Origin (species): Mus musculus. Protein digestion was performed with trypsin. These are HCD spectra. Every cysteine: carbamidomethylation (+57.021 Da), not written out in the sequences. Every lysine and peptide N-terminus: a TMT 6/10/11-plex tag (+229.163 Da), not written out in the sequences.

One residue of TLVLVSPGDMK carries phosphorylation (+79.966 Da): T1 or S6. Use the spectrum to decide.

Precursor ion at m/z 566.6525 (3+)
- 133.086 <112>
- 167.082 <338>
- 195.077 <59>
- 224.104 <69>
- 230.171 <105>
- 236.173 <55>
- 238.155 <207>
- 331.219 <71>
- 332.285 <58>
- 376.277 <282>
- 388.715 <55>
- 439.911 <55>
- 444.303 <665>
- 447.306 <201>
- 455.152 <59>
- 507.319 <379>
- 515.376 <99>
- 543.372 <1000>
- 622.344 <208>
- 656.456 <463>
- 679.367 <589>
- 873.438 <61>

Modification at S6 explains b2 at 444.303, b3 at 543.372 and b4 at 656.456; modification at T1 does not. The site turns out to be S6: TLVLVS[Phospho]PGDMK.

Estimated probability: 0.99
Ion assignments:
- 376.28: y1
- 507.32: y2
- 622.34: y3
- 679.37: y4
- 388.72: y5^2
- 331.22: b1
- 444.30: b2
- 543.37: b3
- 656.46: b4
- 515.38: a3
- 230.17: cleaved tag